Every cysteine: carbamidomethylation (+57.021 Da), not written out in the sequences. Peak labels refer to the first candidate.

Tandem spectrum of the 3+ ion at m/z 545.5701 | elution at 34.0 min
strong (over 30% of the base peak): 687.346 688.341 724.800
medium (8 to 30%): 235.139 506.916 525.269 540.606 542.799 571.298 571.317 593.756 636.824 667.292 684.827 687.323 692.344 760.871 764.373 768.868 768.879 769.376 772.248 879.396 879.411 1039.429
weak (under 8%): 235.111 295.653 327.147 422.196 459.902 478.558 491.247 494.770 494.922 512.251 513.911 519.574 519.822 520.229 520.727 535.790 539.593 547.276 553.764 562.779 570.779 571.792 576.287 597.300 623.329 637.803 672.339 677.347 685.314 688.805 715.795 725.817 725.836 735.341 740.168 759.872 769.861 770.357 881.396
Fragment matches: 520.229 -> y9++ | 520.727 -> y9++ isotope | 593.756 -> y10++ | 667.292 -> y11++ | 677.347 -> y6 | 715.795 -> y12-H2O++ | 724.800 -> y12++ | 764.373 -> y7 | 879.411 -> y8 | 1039.429 -> y9
Rank 1: SVDFFCDSSEEGKK 99%
Molecular formula: C69H103N17O27S
Intensity explained: 22%
Bonds covered: 7 of 13
Source protein: threonine--tRNA ligase (NEF87_001418, A0ABY6HNP2)
Location: 205-218
Organism: Candidatus Lokiarchaeum
Precursor neutral mass: 1633.688 Da
Stretches of unproven order: S1-V2, S9-K14

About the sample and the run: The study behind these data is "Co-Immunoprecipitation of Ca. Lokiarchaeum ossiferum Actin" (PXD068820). Sampled organism(s): Candidatus Lokiarchaeum ossiferum. Sample details: material: formaldehyde-crosslinked cell lysate; treatment: anti-Lokiactin antibody pull-down; extract: immunoprecipitation, on-bead digest. Proteins were subjected to digestion with trypsin. The peptides were measured on timsTOF HT.